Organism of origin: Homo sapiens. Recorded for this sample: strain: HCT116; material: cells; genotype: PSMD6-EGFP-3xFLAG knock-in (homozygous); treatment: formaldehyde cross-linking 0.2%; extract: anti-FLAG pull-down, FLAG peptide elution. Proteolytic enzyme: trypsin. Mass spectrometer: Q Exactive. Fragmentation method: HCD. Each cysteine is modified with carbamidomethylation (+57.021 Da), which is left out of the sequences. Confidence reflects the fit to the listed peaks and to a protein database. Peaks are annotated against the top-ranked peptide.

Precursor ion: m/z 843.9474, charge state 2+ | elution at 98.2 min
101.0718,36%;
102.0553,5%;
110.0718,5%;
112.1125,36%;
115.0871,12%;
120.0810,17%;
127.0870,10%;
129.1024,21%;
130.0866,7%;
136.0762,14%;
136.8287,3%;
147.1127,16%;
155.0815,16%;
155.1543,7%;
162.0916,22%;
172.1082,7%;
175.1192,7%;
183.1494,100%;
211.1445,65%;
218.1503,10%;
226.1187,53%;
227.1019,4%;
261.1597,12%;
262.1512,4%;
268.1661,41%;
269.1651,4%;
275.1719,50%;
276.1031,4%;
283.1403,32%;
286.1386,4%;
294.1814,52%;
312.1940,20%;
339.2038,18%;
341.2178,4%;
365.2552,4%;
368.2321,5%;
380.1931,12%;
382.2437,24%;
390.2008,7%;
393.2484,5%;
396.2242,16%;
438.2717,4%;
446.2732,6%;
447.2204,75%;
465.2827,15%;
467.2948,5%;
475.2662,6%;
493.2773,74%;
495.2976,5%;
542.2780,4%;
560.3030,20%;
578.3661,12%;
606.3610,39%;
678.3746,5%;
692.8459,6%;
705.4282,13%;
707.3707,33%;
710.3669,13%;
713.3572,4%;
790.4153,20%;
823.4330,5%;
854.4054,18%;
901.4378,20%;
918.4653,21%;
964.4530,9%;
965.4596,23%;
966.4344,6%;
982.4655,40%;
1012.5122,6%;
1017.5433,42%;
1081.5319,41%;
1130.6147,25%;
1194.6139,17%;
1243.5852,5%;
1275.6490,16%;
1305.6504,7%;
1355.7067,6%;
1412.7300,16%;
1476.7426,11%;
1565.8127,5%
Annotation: y1 +K at 147.1127 | y2 +A at 218.1503 | y3 +G at 275.1719 | y4 +D at 390.2008 | y5 +G at 447.2204 | y6 +I at 560.3030 | y7 +F at 707.3707 | y8 +M[Oxidation] at 854.4054 | y9 +Q at 982.4655 | y10 +V at 1081.5319 | y11 +L at 1194.6139 | y13++ +PQ at 710.3669 | y14 +G at 1476.7426 | b2 +[Delta:H(2)C(2)]-LA at 211.1445 | b3 +G at 268.1661 | b5 +PQ at 493.2773 | b6 +L at 606.3610 | b7 +V at 705.4282 | b13 at 1412.7300 | y1-H2O at 129.1024 | y1-NH3 at 130.0866 | y9-CH4SO at 918.4653 | y9-H2O at 964.4530 | y11-CH4SO at 1130.6147 | y12-NH3 at 1305.6504 | b5-H2O at 475.2662 | a1 at 112.1125 | a2 at 183.1494 | a5 at 465.2827 | a6 at 578.3661 | internal-GP-CO at 127.0870 | internal-GP at 155.0815 | internal-PQ at 226.1187 | internal-FI at 261.1597 | internal-QM[Oxidation] at 276.1031 | internal-GPQ at 283.1403 | internal-IGD at 286.1386 | internal-PQL at 339.2038 | internal-QLV at 341.2178 | internal-GPQL at 396.2242 | internal-PQLV at 438.2717 | imm Q at 101.0718 | imm F at 120.0810
Candidate: [Delta:H(2)C(2)]-LAGPQLVQM[Oxidation]FIGDGAK - 90%
Calculated monoisotopic mass: 1685.8811 Da; Precursor error: -0.5 ppm; Intensity explained: 73%; Bonds covered: 13 of 15; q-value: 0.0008; Protein match: 26S proteasome regulatory subunit 6A (PSMC3, P17980); Species: Homo sapiens; Measured neutral mass: 1685.880 Da; Residues the ladder does not order: L1-A2, P4-Q5